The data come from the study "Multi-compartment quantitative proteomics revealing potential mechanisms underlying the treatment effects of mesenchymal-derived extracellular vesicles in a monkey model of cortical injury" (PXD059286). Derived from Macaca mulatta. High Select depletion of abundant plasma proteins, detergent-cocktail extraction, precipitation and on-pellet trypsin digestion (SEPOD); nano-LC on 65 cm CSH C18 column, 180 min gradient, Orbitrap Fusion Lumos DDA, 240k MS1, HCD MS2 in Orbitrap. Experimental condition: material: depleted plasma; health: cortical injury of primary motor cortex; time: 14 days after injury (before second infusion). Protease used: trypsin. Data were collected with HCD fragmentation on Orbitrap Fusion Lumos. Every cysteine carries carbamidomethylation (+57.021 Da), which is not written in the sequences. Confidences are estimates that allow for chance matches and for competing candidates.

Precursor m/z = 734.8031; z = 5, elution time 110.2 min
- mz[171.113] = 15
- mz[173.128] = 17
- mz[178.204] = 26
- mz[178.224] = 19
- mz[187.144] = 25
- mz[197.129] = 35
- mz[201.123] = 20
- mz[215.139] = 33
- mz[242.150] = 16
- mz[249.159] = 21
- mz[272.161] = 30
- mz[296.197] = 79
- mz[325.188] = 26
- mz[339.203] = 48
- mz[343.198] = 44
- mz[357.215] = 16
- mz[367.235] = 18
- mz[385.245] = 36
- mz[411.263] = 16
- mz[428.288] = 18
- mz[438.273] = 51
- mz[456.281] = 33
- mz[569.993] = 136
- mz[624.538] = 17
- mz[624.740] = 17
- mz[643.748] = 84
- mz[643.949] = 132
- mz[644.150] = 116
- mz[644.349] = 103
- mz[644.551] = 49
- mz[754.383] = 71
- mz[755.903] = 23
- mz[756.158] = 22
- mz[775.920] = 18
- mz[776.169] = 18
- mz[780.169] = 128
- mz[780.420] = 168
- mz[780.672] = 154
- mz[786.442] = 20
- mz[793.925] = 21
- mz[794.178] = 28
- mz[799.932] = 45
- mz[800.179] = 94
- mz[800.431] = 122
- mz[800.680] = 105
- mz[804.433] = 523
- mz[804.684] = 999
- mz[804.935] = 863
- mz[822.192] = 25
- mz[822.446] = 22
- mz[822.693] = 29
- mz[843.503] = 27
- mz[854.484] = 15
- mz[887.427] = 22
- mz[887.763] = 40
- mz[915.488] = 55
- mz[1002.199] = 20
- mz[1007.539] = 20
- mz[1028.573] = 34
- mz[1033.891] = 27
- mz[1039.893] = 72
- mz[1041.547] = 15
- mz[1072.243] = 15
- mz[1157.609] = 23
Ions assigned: [(843.503, "y7"), (854.484, "y15 2+"), (569.993, "y15 3+"), (1007.539, "y28 3+"), (1039.893, "y29 3+"), (1072.243, "y30 3+"), (215.139, "b2"), (385.245, "b4"), (456.281, "b5"), (197.129, "b2-H2O"), (296.197, "b3-H2O"), (367.235, "b4-H2O"), (438.273, "b5-H2O"), (187.144, "a2"), (428.288, "a5")]
Proposed peptide: LTVAAPPSGGPGFLSIERPDSRPPRVGDTLNLNLR
Certainty: 0.60
Close rivals: none of these [0.40]
Measured neutral mass: 3668.979 Da